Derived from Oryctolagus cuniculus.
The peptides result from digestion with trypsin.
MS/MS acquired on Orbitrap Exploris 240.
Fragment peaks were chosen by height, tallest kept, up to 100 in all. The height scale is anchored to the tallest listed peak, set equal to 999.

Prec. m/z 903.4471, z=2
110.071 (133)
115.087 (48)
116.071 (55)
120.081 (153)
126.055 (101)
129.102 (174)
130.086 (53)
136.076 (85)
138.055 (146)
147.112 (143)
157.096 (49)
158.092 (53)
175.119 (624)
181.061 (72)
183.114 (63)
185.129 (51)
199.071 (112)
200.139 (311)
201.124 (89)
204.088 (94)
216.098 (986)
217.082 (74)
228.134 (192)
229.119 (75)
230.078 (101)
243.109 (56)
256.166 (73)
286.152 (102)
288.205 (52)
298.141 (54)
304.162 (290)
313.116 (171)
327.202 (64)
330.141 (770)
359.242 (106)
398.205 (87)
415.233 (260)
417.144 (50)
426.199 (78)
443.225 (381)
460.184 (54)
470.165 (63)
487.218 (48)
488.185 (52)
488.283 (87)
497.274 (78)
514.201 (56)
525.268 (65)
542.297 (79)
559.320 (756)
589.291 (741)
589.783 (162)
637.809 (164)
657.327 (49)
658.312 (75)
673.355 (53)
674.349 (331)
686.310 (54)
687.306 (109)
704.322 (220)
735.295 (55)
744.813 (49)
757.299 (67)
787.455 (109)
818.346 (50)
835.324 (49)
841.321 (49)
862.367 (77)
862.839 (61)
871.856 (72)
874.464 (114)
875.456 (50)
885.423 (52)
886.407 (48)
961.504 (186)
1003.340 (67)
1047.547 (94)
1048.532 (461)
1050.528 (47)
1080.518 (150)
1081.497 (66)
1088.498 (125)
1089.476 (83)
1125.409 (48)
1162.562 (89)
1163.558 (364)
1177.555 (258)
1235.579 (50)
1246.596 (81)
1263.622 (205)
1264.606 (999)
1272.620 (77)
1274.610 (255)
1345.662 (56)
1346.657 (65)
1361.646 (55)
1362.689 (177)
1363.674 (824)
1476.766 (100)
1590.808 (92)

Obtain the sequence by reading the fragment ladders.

Taking the precursor at m/z 903.4471 with its charge of 2+, we get a neutral mass of 1804.880 Da.

y ladder as read from the C-terminus, with water plus a proton (19.018) as the base:
y1 175.119: +156.101 = R
y2 288.205: +113.086 = L/I
y3 359.242: +71.037 = A
y4 488.283: +129.041 = E
y5 559.320: +71.037 = A
y6 674.349: +115.029 = a gap consistent with D
y8 874.464: +200.115 = tentatively L/I + S, or T + V, order unknown
y9 961.504: +87.040 = S
y10 1048.532: +87.028 = S
y11 1163.558: +115.026 = D
y12 1264.606: +101.048 = T
y13 1363.674: +99.068 = V
y14 1476.766: +113.092 = L/I
y15 1590.808: +114.042 = N
MH+ minus the last y ion: 215.08 = tentatively N + T, or Q + S, order unknown

With a proton (1.007) as the starting point, the b ladder from the N-terminus reads:
b2 216.098: +215.091 = tentatively N + T, or Q + S, order unknown
b3 330.141: +114.043 = N
b4 443.225: +113.084 = L/I
b5 542.297: +99.072 = V

That gives [215.091 Da]NLVTDSS[200.115 Da][115.029 Da]AEALR; these steps do not settle the rest. Any L could be I.

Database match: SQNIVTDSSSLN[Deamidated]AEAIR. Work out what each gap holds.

Gap 215.091 -> SQ (215.091)
Gap 200.115 -> SL (200.116)
Gap 115.029 -> N[Deamidated] (115.027)
Total: 1804.880 Da calculated, 1804.880 Da from the precursor.

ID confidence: very strong
Assignments: y(1)-NH3 = 158.09, y(1) = 175.12, int VT-H2O = 183.11, int AI = 185.13, b(2)-NH3 = 199.07, int NI-CO = 200.14, int VT = 201.12, b(2) = 216.10, int TD = 217.08, int NI = 228.13, int LN[Deamidated] = 229.12, int QN = 243.11, y(2) = 288.21, b(3)-NH3 = 313.12, int NIV = 327.20, b(3) = 330.14, y(3) = 359.24, a(4) = 415.23, b(4)-NH3 = 426.20, b(4) = 443.23, y(4) = 488.28, b(5)-NH3 = 525.27, b(5) = 542.30, y(5) = 559.32, y(6)-NH3 = 657.33, y(6) = 674.35, y(8) = 874.46, y(9) = 961.50, y(10) = 1048.53, y(11) = 1163.56, y(12)-H2O = 1246.60, y(12) = 1264.61, y(13)-H2O = 1345.66, y(13)-NH3 = 1346.66, y(13) = 1363.67, y(14) = 1476.77, y(15) = 1590.81